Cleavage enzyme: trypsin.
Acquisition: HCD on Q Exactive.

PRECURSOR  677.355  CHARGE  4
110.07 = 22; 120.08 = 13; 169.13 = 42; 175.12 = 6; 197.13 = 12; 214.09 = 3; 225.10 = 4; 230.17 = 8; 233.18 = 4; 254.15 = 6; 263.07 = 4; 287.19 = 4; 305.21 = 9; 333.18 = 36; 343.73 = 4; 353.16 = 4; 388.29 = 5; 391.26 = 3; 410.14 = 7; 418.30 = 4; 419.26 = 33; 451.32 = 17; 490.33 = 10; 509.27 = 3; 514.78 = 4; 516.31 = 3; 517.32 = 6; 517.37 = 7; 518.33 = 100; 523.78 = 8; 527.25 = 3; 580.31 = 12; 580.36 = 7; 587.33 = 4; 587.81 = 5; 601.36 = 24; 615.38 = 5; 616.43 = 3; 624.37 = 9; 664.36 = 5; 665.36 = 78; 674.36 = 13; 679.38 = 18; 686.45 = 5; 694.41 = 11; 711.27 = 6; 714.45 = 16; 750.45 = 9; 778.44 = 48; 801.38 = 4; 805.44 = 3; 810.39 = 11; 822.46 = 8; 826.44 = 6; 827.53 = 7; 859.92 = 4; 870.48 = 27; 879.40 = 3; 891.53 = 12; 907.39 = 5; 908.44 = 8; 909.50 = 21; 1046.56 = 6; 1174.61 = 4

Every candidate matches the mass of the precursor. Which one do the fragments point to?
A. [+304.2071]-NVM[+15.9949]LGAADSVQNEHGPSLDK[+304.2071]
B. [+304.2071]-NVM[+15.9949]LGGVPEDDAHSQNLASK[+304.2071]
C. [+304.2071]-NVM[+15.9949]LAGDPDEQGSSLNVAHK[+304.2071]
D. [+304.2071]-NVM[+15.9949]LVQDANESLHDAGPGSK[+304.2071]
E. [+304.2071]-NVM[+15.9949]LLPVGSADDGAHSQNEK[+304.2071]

Option E, [+304.2071]-NVM[+15.9949]LLPVGSADDGAHSQNEK[+304.2071]. b and y ions with a match: 5 for A, 5 for B, 5 for C, 5 for D and 17 for E.

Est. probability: 99%
Identified fragments: {"immonium H": 110.07, "int(PV-CO)": 169.13, "int(PV)": 197.13, "int(HS)": 225.10, "int(PVG)": 254.15, "intact tag": 305.21, "int(HSQ)": 353.16, "a1": 391.26, "b1": 419.26, "y1": 451.32, "a2": 490.33, "y6-H2O 2+": 514.78, "b2": 518.33, "y6 2+": 523.78, "int(PVGSAD)": 527.25, "y2": 580.36, "y8 2+": 587.81, "b3-CH4SO": 601.36, "b3": 665.36, "y3": 694.41, "b4-CH4SO": 714.45, "a4": 750.45, "b4": 778.44, "y13-H2O 2+": 801.38, "y4-NH3": 805.44, "y13 2+": 810.39, "y4": 822.46, "b5-CH4SO": 827.53, "y14 2+": 859.92, "b5": 891.53, "y15 2+": 908.44, "y5": 909.50, "y6": 1046.56, "y8": 1174.61}